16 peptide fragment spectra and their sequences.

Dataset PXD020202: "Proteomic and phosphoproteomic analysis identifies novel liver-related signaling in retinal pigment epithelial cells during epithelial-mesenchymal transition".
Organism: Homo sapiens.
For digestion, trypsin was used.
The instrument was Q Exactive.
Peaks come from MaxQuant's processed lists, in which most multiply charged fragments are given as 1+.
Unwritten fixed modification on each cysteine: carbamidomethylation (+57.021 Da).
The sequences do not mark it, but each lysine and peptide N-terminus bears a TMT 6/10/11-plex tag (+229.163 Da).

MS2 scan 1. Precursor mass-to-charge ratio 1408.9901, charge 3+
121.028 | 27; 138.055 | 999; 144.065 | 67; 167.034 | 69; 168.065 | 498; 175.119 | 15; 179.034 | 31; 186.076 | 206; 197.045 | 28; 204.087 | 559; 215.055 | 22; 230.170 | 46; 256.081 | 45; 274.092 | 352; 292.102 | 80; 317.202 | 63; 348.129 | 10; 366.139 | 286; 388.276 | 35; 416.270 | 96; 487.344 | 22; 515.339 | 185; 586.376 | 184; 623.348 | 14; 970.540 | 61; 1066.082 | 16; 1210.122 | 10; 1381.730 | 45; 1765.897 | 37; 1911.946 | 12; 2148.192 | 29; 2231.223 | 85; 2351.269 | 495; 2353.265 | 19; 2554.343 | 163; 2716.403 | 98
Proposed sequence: SVVAPATDGGLNLTSTFLR plus an N-glycan near 2077 Da; its composition is open 0.90
Matched peaks: 138.055: HexNAc fragment, 144.065: HexNAc fragment, 168.065: HexNAc-2H2O, 175.119: y1, 186.076: HexNAc-H2O, 204.087: HexNAc, 230.170: whole tag, 317.202: b1, 366.139: HexHexNAc, 388.276: a2, 416.270: b2, 487.344: a3, 515.339: b3, 586.376: b4, 623.348: y5, 970.540: b8, 2148.192: Y0, 2351.269: Y1, 2554.343: Y2, 2716.403: Y3

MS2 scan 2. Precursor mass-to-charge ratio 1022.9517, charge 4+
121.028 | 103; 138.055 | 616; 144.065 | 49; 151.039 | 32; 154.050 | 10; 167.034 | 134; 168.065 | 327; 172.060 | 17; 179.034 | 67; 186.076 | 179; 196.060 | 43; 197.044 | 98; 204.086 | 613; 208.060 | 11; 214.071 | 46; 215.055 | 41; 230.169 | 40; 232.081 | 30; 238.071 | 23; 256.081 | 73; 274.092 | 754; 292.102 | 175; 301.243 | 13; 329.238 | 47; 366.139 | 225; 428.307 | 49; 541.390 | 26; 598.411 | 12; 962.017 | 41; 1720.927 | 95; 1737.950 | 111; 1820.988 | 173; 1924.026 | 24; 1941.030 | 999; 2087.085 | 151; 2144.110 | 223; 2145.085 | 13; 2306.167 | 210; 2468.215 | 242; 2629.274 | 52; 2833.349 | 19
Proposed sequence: VVLGAN(HexNAc4Hex5Fuc1NeuAc2)GTYSCLVR 0.90
Modifications: an N-glycan of composition HexNAc4Hex5Fuc1NeuAc2 on N6
Matched peaks: 138.055: HexNAc fragment, 144.065: HexNAc fragment, 168.065: HexNAc-2H2O, 186.076: HexNAc-H2O, 204.086: HexNAc, 230.169: whole tag, 274.092: NeuAc-H2O, 292.102: NeuAc, 301.243: a1, 329.238: b1, 366.139: HexHexNAc, 428.307: b2, 541.390: b3, 598.411: b4, 1737.950: Y0, 1941.030: Y1, 2087.085: Y1+Fuc, 2144.110: Y2, 2306.167: Y3, 2468.215: Y4

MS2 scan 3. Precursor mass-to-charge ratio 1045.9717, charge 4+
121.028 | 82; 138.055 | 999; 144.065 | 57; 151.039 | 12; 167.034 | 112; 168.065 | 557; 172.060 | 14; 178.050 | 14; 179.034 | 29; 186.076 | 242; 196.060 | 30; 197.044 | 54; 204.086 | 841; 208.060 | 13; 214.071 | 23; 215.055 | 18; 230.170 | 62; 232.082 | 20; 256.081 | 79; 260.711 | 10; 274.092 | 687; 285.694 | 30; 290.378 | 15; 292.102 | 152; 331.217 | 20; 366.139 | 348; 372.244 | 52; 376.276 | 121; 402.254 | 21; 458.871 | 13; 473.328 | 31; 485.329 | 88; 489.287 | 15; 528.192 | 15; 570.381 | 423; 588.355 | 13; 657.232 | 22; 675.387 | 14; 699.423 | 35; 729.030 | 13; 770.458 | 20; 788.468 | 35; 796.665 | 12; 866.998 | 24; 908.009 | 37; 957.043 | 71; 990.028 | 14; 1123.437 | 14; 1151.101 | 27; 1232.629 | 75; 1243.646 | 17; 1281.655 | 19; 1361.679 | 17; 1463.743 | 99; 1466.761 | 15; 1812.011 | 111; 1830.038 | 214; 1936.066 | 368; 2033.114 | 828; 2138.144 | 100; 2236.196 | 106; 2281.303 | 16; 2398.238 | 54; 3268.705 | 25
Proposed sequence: TASVSINQTEPPK, glycosylated (about 2351 Da of glycan, composition uncertain) 0.90
Matched peaks: 138.055: HexNAc fragment, 144.065: HexNAc fragment, 168.065: HexNAc-2H2O, 186.076: HexNAc-H2O, 204.086: HexNAc, 230.170: whole tag, 285.694: y3 2+, 331.217: b1, 366.139: HexHexNAc, 376.276: y1, 402.254: b2, 473.328: y2, 489.287: b3, 528.192: Hex2HexNAc, 570.381: y3, 588.355: b4, 675.387: b5, 699.423: y4, 770.458: b6-H2O, 788.468: b6, 1243.646: b10-NH3, 1361.679: Y5 2+, 1830.038: Y0, 2033.114: Y1, 2236.196: Y2, 2398.238: Y3

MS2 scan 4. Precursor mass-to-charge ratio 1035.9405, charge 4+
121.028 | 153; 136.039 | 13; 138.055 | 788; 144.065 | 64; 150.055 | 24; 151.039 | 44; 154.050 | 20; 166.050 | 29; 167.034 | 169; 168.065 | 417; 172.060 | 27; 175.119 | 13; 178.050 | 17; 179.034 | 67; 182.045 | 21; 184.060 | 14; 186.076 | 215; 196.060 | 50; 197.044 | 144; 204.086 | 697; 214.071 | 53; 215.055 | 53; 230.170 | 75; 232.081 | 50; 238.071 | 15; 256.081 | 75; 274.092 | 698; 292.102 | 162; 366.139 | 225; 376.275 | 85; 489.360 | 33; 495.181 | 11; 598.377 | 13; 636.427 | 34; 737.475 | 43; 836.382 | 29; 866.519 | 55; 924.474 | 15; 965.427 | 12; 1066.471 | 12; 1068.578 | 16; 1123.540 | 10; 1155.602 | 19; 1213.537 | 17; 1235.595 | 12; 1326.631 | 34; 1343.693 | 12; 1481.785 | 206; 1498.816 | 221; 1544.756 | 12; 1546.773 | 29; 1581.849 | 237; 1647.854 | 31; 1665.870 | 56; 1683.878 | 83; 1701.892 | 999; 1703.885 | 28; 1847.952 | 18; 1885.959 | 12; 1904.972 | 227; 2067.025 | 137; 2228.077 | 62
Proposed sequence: N(HexNAc4Hex5Fuc1NeuAc3)SSDETFLK 0.90
Modifications: an N-glycan of composition HexNAc4Hex5Fuc1NeuAc3 on N1
Matched peaks: 138.055: HexNAc fragment, 144.065: HexNAc fragment, 168.065: HexNAc-2H2O, 186.076: HexNAc-H2O, 204.086: HexNAc, 230.170: whole tag, 274.092: NeuAc-H2O, 292.102: NeuAc, 366.139: HexHexNAc, 376.275: y1, 489.360: y2, 636.427: y3, 737.475: y4, 866.519: y5, 924.474: Y1+Fuc 2+, 1068.578: y7, 1123.540: b8, 1155.602: y8, 1498.816: Y0, 1701.892: Y1, 1847.952: Y1+Fuc, 1904.972: Y2, 2067.025: Y3

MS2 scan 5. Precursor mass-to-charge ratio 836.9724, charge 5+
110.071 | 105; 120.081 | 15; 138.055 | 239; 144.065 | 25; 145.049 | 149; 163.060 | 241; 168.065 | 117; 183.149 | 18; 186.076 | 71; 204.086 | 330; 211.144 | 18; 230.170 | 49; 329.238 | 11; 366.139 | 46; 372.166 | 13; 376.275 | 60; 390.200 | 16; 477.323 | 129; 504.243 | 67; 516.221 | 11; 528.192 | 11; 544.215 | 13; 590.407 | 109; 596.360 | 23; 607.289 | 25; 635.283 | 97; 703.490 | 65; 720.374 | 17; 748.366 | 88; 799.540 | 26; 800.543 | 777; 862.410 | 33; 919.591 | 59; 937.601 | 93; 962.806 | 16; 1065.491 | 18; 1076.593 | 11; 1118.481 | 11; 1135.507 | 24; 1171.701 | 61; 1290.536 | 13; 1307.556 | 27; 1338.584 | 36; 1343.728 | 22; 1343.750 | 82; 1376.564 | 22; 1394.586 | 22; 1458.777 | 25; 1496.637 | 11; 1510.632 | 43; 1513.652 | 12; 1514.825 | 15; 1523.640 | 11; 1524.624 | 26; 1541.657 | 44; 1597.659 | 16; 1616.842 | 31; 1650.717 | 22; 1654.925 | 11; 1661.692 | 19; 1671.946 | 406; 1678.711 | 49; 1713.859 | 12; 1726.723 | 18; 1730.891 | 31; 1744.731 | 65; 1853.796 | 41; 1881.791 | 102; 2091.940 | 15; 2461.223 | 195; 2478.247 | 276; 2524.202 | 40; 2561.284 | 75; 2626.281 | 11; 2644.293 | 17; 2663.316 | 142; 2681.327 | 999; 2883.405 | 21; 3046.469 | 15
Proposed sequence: CNMIN(HexNAc2Hex8)GTDGDSFHPLITK 0.90
Modifications: an N-glycan of composition HexNAc2Hex8 on N5
Matched peaks: 110.071: Imm-H, 120.081: Imm-F, 138.055: HexNAc fragment, 144.065: HexNAc fragment, 168.065: HexNAc-2H2O, 183.149: internal PL-CO, 186.076: HexNAc-H2O, 204.086: HexNAc, 211.144: internal PL, 230.170: whole tag, 366.139: HexHexNAc, 372.166: internal SFH, 376.275: y1, 390.200: b1, 477.323: y2, 504.243: b2, 528.192: Hex2HexNAc, 590.407: y3, 607.289: a3, 635.283: b3, 703.490: y4, 720.374: a4, 748.366: b4, 800.543: y5, 862.410: b5, 919.591: y6-H2O, 937.601: y6, 1118.481: b8-NH3, 1135.507: b8, 1171.701: y8, 1290.536: b10-NH3, 1307.556: b10, 1343.750: y10, 1376.564: b11-H2O, 1394.586: b11, 1458.777: y11, 1513.652: a12, 1523.640: b12-H2O, 1524.624: b12-NH3, 1541.657: b12, 1616.842: y13, 1650.717: a13, 1661.692: b13-NH3, 1678.711: b13, 1713.859: y14-NH3, 1730.891: y14, 2478.247: Y0, 2681.327: Y1, 3046.469: Y3

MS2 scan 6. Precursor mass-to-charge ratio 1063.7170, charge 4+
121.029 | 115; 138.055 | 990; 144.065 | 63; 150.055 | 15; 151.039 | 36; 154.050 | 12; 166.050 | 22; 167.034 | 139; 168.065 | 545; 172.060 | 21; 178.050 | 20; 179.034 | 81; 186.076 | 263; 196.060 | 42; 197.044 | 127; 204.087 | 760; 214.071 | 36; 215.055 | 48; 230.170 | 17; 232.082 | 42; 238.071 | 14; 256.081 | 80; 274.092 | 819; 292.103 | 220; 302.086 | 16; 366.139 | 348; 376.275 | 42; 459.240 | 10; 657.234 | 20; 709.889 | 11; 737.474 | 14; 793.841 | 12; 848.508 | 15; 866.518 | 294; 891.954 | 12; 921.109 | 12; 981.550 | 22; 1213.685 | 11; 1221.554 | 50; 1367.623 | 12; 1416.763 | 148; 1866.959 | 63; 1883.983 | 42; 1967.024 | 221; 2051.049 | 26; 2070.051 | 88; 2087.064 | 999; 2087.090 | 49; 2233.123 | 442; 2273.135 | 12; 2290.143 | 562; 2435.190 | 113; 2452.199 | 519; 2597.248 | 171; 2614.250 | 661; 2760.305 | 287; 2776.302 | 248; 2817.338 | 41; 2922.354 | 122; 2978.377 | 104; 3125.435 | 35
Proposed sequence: NDRNSSDETFLK with an N-glycan of about 2368 Da, composition not settled 0.90
Matched peaks: 138.055: HexNAc fragment, 144.065: HexNAc fragment, 168.065: HexNAc-2H2O, 186.076: HexNAc-H2O, 204.087: HexNAc, 230.170: whole tag, 274.092: NeuAc-H2O, 292.103: NeuAc, 366.139: HexHexNAc, 376.275: y1, 459.240: b2, 657.234: HexHexNAcNeuAc, 737.474: y4, 848.508: y5-H2O, 866.518: y5, 981.550: y6, 1883.983: Y0, 2087.064: Y1, 2233.123: Y1+Fuc, 2290.143: Y2, 2452.199: Y3, 2614.250: Y4, 2776.302: Y5

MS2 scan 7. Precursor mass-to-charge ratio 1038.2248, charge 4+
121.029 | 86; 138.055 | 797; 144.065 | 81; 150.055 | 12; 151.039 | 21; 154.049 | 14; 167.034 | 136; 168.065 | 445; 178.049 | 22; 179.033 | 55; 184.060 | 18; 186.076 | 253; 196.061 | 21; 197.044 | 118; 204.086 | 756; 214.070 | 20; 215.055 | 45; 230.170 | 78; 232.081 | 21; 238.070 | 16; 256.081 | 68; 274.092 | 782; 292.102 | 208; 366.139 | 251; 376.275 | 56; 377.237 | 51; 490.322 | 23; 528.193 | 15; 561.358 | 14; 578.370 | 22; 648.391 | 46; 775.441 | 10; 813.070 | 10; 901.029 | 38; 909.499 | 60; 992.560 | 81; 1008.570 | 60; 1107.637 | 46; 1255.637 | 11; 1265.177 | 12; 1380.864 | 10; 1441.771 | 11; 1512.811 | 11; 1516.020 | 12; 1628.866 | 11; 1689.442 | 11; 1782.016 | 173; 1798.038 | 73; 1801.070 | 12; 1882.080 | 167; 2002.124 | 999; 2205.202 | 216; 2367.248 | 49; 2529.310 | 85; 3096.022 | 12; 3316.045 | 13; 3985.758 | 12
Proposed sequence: FIASFNVVNTTK with an N-glycan of about 2351 Da, composition not settled 0.90
Matched peaks: 138.055: HexNAc fragment, 144.065: HexNAc fragment, 168.065: HexNAc-2H2O, 186.076: HexNAc-H2O, 204.086: HexNAc, 230.170: whole tag, 366.139: HexHexNAc, 376.275: y1, 377.237: b1, 490.322: b2, 528.193: Hex2HexNAc, 561.358: b3, 578.370: y3, 648.391: b4, 909.499: b6, 1008.570: b7, 1107.637: b8, 2002.124: Y1, 2205.202: Y2, 2367.248: Y3, 2529.310: Y4

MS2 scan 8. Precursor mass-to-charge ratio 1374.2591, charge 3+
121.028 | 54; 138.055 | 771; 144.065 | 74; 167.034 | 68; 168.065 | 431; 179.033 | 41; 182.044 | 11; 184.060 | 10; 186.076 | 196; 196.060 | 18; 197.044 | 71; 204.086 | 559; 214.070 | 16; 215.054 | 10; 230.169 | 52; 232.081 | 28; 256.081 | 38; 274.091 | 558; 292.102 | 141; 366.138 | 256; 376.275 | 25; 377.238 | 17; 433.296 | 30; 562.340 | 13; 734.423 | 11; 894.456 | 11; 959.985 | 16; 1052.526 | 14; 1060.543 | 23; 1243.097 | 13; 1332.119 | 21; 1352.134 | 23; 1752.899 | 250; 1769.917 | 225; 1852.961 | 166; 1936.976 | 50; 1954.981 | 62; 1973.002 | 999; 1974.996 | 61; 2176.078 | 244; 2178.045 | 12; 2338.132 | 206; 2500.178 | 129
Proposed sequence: FLNNGTCTAEGK with an N-glycan of about 2351 Da, composition not settled 0.90
Matched peaks: 138.055: HexNAc fragment, 144.065: HexNAc fragment, 168.065: HexNAc-2H2O, 186.076: HexNAc-H2O, 204.086: HexNAc, 230.169: whole tag, 274.091: NeuAc-H2O, 292.102: NeuAc, 366.138: HexHexNAc, 376.275: y1, 377.238: b1, 433.296: y2, 562.340: y3, 734.423: y5, 894.456: y6, 1052.526: y8, 1769.917: Y0, 1973.002: Y1, 2176.078: Y2, 2338.132: Y3, 2500.178: Y4

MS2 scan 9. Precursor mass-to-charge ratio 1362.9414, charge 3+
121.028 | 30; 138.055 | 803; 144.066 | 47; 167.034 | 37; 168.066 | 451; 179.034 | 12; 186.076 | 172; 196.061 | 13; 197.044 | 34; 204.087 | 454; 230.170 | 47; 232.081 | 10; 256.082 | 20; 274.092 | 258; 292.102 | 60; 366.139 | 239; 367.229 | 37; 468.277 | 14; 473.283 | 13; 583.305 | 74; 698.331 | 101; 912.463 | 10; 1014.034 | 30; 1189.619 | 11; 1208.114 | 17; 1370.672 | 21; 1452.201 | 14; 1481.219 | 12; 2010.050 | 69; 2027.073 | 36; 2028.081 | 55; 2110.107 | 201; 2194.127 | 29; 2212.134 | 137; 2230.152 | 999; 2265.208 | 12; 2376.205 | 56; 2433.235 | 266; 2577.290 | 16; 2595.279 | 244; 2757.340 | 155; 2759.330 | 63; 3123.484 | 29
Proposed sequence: HTDDLTSLN(HexNAc4Hex5Fuc1NeuAc1)NTLANIR 0.90
Modifications: an N-glycan of composition HexNAc4Hex5Fuc1NeuAc1 on N9
Matched peaks: 138.055: HexNAc fragment, 144.066: HexNAc fragment, 168.066: HexNAc-2H2O, 186.076: HexNAc-H2O, 204.087: HexNAc, 230.170: whole tag, 274.092: NeuAc-H2O, 292.102: NeuAc, 366.139: HexHexNAc, 367.229: b1, 468.277: b2, 473.283: y4, 583.305: b3, 698.331: b4, 912.463: b6, 1014.034: Y0 2+, 2027.073: Y0, 2028.081: Y0 isotope, 2230.152: Y1, 2376.205: Y1+Fuc, 2433.235: Y2, 2595.279: Y3, 2757.340: Y4

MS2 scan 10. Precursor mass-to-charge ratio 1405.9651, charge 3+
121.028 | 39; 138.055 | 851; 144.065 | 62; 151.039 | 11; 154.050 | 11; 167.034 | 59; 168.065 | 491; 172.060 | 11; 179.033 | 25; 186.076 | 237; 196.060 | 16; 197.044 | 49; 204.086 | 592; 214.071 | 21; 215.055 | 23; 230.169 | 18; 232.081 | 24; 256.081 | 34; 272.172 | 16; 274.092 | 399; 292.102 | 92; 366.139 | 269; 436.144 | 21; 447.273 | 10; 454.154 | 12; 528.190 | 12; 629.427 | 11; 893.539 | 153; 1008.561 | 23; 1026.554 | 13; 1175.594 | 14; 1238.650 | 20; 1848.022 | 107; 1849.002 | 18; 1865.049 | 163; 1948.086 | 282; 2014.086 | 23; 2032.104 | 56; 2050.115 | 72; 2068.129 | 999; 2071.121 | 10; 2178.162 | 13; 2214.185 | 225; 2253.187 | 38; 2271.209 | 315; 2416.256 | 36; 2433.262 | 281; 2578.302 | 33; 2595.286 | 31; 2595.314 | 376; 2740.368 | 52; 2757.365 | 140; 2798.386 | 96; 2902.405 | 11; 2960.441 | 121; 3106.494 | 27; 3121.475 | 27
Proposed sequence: GLN(HexNAc4Hex5Fuc1NeuAc2)LTEDTYKPR 0.90
Modifications: an N-glycan of composition HexNAc4Hex5Fuc1NeuAc2 on N3
Matched peaks: 138.055: HexNAc fragment, 144.065: HexNAc fragment, 168.065: HexNAc-2H2O, 186.076: HexNAc-H2O, 204.086: HexNAc, 230.169: whole tag, 272.172: y2, 274.092: NeuAc-H2O, 292.102: NeuAc, 366.139: HexHexNAc, 447.273: y5 2+, 528.190: Hex2HexNAc, 629.427: y3, 893.539: y5, 1008.561: y6, 1238.650: y8, 1865.049: Y0, 2068.129: Y1, 2214.185: Y1+Fuc, 2271.209: Y2, 2433.262: Y3, 2595.314: Y4, 2757.365: Y5

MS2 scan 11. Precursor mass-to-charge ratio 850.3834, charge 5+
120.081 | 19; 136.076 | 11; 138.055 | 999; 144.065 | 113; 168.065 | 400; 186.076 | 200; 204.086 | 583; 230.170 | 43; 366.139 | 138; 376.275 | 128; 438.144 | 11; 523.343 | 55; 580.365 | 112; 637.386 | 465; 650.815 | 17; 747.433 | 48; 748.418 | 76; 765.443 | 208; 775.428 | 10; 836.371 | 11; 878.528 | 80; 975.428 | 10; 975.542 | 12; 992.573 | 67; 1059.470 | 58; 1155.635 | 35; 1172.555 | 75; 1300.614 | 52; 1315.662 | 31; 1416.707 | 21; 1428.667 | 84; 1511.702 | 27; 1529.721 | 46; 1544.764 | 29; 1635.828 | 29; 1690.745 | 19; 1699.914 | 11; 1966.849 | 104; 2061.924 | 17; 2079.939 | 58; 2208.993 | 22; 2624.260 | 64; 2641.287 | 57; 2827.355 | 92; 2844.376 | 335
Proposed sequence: NHTCNLQQTCYNLQGGFK with an N-glycan of about 1607 Da, composition not settled 0.90
Matched peaks: 120.081: Imm-F, 136.076: Imm-Y, 138.055: HexNAc fragment, 144.065: HexNAc fragment, 168.065: HexNAc-2H2O, 186.076: HexNAc-H2O, 204.086: HexNAc, 230.170: whole tag, 366.139: HexHexNAc, 376.275: y1, 438.144: internal CYN, 523.343: y2, 580.365: y3, 637.386: y4, 748.418: y5-NH3, 765.443: y5, 878.528: y6, 975.542: y7-NH3, 992.573: y7, 1155.635: y8, 1315.662: y9, 1416.707: y10, 1544.764: y11, 2061.924: b15, 2641.287: Y0, 2844.376: Y1

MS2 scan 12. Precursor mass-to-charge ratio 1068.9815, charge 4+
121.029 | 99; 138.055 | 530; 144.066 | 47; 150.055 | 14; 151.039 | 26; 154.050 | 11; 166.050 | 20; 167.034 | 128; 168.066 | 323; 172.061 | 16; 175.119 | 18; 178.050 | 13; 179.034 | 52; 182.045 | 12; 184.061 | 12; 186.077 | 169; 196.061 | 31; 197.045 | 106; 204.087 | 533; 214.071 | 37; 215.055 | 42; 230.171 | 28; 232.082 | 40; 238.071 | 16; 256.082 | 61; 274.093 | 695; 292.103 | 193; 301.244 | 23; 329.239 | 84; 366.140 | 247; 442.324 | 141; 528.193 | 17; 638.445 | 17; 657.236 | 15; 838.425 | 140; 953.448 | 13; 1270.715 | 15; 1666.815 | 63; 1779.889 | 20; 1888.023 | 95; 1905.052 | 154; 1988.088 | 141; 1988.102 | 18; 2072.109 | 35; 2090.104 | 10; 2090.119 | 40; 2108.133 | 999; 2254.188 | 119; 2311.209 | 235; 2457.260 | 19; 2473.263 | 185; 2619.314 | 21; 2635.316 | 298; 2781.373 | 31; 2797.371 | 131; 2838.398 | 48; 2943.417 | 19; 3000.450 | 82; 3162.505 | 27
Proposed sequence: VLPVNVTDYCQLVR carrying about 2368 Da of N-glycan of unsettled composition 0.90
Matched peaks: 138.055: HexNAc fragment, 144.066: HexNAc fragment, 168.066: HexNAc-2H2O, 175.119: y1, 186.077: HexNAc-H2O, 204.087: HexNAc, 230.171: whole tag, 274.093: NeuAc-H2O, 292.103: NeuAc, 301.244: a1, 329.239: b1, 366.140: HexHexNAc, 442.324: b2, 528.193: Hex2HexNAc, 638.445: b4, 657.236: HexHexNAcNeuAc, 838.425: y6, 953.448: y7, 1905.052: Y0, 2108.133: Y1, 2254.188: Y1+Fuc, 2311.209: Y2, 2457.260: Y2+Fuc, 2473.263: Y3, 2635.316: Y4, 2797.371: Y5

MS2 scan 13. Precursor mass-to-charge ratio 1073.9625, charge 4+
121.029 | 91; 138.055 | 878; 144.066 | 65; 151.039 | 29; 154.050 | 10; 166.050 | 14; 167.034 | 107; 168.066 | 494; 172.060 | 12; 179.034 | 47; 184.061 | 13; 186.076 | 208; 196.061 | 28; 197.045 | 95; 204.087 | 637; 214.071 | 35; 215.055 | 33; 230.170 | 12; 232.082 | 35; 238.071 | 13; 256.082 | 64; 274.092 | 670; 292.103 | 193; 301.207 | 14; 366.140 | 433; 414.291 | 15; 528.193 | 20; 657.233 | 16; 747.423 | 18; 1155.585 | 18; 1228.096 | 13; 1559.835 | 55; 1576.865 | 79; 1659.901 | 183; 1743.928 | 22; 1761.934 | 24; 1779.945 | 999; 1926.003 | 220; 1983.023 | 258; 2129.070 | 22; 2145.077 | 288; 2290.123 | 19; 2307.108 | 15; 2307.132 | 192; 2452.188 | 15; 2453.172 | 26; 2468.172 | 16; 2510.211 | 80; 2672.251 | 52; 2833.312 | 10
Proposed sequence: ALGFEN(HexNAc5Hex6Fuc1NeuAc2)ATQALGR 0.90
Modifications: an N-glycan of composition HexNAc5Hex6Fuc1NeuAc2 on N6
Matched peaks: 138.055: HexNAc fragment, 144.066: HexNAc fragment, 168.066: HexNAc-2H2O, 186.076: HexNAc-H2O, 204.087: HexNAc, 230.170: whole tag, 274.092: NeuAc-H2O, 292.103: NeuAc, 301.207: b1, 366.140: HexHexNAc, 414.291: b2, 528.193: Hex2HexNAc, 657.233: HexHexNAcNeuAc, 747.423: b5, 1576.865: Y0, 1779.945: Y1, 1926.003: Y1+Fuc, 1983.023: Y2, 2129.070: Y2+Fuc, 2145.077: Y3, 2307.132: Y4

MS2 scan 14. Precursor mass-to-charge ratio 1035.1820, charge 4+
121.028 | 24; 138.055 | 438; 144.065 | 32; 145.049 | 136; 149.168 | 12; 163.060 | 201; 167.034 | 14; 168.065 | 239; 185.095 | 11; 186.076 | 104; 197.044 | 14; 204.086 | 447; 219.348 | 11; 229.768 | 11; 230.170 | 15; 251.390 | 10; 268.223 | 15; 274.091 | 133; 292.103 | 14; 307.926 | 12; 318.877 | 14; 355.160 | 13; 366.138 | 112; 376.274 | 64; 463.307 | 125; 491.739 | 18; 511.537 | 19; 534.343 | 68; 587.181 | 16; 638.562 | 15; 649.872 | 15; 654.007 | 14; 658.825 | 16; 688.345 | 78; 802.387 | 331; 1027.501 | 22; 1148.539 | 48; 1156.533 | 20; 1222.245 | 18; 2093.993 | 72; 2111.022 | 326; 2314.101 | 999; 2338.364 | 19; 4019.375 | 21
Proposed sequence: NTNENPQECFNASK carrying about 2027 Da of N-glycan of unsettled composition 0.90
Matched peaks: 138.055: HexNAc fragment, 144.065: HexNAc fragment, 168.065: HexNAc-2H2O, 186.076: HexNAc-H2O, 204.086: HexNAc, 230.170: whole tag, 355.160: internal PQE, 366.138: HexHexNAc, 376.274: y1, 463.307: y2, 534.343: y3, 688.345: b4, 802.387: b5, 1027.501: b7, 1156.533: b8, 2111.022: Y0, 2314.101: Y1

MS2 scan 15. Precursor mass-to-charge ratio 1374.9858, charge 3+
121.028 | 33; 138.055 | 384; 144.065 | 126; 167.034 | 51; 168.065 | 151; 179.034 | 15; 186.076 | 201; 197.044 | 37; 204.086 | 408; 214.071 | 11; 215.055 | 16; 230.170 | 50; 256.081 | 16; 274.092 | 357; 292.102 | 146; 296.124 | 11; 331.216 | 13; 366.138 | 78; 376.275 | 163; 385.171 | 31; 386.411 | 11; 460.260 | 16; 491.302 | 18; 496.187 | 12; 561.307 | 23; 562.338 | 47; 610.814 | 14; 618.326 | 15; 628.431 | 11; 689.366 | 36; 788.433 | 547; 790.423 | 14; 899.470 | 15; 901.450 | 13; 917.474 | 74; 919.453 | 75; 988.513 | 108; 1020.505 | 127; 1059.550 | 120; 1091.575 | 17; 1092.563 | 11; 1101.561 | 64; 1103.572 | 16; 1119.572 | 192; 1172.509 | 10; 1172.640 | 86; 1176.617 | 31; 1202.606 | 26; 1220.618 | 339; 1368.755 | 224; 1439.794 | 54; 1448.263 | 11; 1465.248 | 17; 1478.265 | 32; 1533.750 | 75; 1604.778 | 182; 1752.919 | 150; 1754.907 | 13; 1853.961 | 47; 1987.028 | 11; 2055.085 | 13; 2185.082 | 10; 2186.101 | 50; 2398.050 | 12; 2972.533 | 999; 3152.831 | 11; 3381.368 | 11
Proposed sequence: TETGATETVTPSEAPVLAAEPEADK with O-linked sugar of composition HexNAc2Hex1NeuAc2 (+1150.402 Da); the site is not settled 0.90
Matched peaks: 138.055: HexNAc fragment, 144.065: HexNAc fragment, 168.065: HexNAc-2H2O, 186.076: HexNAc-H2O, 204.086: HexNAc, 230.170: whole tag, 274.092: NeuAc-H2O, 292.102: NeuAc, 331.216: b1, 366.138: HexHexNAc, 376.275: y1, 385.171: internal PSEA, 460.260: b2, 491.302: y2, 561.307: b3, 562.338: y3, 618.326: b4, 689.366: b5, 788.433: y5, 899.470: y6-H2O, 901.450: b7-H2O, 917.474: y6, 919.453: b7, 988.513: y7, 1020.505: b8, 1059.550: y8, 1091.575: a9, 1101.561: b9-H2O, 1119.572: b9, 1172.640: y9, 1202.606: b10-H2O, 1220.618: b10, 1368.755: y11, 1439.794: y12, 1533.750: b13, 1604.778: b14, 1752.919: y15, 1853.961: y16, 2972.533: Y0

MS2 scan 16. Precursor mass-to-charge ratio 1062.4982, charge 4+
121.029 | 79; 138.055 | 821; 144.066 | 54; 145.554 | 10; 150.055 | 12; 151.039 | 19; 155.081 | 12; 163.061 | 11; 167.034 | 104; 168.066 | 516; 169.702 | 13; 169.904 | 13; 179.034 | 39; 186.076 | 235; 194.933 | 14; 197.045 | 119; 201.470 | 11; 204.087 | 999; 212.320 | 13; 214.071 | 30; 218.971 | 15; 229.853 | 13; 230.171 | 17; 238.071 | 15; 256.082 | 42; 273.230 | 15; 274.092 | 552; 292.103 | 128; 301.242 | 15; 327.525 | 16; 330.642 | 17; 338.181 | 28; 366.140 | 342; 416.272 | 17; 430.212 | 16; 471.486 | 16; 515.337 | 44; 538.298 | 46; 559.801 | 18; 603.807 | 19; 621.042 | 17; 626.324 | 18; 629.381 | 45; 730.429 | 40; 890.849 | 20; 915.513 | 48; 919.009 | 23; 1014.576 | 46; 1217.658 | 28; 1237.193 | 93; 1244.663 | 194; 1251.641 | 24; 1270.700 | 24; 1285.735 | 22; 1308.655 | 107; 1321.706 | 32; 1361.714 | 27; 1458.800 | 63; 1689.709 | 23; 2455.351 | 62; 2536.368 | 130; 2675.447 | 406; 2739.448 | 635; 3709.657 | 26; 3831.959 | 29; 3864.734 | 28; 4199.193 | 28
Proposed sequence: VSVNTAN(HexNAc3Hex5NeuAc1)VTLGPQLM(ox)EVTVYR 0.90
Modifications: an N-glycan of composition HexNAc3Hex5NeuAc1 on N7 and oxidation on M15
Matched peaks: 138.055: HexNAc fragment, 144.066: HexNAc fragment, 155.081: internal GP, 168.066: HexNAc-2H2O, 186.076: HexNAc-H2O, 204.087: HexNAc, 230.171: whole tag, 274.092: NeuAc-H2O, 292.103: NeuAc, 301.242: a1, 338.181: y2, 366.140: HexHexNAc, 416.272: b2, 515.337: b3, 538.298: y4, 626.324: y10 2+, 629.381: b4, 730.429: b5, 915.513: b7, 1014.576: b8, 1244.663: y11-CH4SO, 1251.641: y10, 1285.735: b11, 1308.655: y11, 1458.800: y13-CH4SO, 2536.368: Y0, 2739.448: Y1